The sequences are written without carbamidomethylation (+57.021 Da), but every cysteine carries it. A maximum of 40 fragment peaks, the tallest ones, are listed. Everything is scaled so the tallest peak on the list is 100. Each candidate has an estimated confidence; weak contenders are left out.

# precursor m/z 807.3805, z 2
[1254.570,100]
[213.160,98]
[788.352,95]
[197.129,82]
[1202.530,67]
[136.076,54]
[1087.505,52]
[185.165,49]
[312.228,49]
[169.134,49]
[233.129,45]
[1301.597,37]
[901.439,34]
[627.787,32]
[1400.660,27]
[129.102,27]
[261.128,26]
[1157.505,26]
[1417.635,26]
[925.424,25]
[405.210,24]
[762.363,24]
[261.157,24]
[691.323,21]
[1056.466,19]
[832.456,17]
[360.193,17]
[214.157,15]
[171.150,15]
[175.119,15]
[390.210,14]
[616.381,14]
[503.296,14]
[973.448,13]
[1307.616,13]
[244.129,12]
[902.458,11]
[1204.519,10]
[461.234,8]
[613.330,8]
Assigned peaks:
129.102	y1-18
136.076	imm. Y
169.134	a2
197.129	b2
244.129	y2-17
261.157	y2
360.193	b3
461.234	y4
627.787	y11^2
691.323	y6
762.363	y7
925.424	y8
1056.466	y9
1157.505	y10
1254.570	y11
1417.635	y12
Sequence: VPYPTMYATEAENK
Confidence: 0.99
Modifications: none
Explained intensity: 42%
Bond coverage: 9 of 13
Protein: Glutathione S-transferase 3, mitochondrial (A0A3Q7FSR6)
Residues: 41-54
Taxon: Solanum lycopersicum
Order not fixed by the main ion series: V1-P2, T9-E10, A11-E12, N13-K14
Looks chimeric with: IVVVDGELPNGDTER (2+), giving y1 175.119, b2 213.160, b3 312.228, y3 405.210, y7 788.352, y8 901.439, y10 1087.505, y11 1202.530, y12 1301.597, y13 1400.660

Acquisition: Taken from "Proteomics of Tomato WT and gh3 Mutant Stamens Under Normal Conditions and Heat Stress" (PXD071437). The sample was taken from Solanum lycopersicum. Stamens ground, lysed in SDT buffer, FASP tryptic digestion, nano-UPLC coupled to Q Exactive Plus orbitrap mass spectrometer. Recorded for this sample: strain: Micro-Tom; material: stamens from 10 mm floral buds. The protease used was trypsin.